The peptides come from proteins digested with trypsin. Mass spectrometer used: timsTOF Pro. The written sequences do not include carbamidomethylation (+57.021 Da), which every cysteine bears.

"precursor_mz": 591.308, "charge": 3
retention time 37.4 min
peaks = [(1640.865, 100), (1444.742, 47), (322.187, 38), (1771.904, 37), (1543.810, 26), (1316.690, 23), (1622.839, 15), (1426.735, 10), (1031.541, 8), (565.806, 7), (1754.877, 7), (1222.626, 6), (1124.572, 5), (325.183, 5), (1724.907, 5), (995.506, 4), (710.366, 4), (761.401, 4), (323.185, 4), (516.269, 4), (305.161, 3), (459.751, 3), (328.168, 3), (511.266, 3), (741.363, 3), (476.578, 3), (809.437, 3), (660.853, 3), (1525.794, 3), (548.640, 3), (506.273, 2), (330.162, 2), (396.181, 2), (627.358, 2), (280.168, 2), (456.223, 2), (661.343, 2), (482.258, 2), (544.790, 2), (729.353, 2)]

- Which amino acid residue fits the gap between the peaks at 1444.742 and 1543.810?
  Difference 99.068, in line with valine (V) (residue mass 99.068).

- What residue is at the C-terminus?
  R (arginine).

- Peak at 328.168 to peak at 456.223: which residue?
  The spacing of 128.055 matches glutamine (Q), whose residue mass is 128.059.

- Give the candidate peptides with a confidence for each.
  MPVQWVNRPNLDFR, confident

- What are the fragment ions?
  305.161 y2-NH3, 322.187 y2, 328.168 b3, 456.223 b4, 506.273 b8 2+, 511.266 internal PVQW, 516.269 y8 2+, 565.806 y9 2+, 741.363 b6, 761.401 y6, 1031.541 y8, 1222.626 b10, 1316.690 y10, 1426.735 y11-H2O, 1444.742 y11, 1525.794 y12-H2O, 1543.810 y12, 1622.839 y13-H2O, 1640.865 y13, 1771.904 prec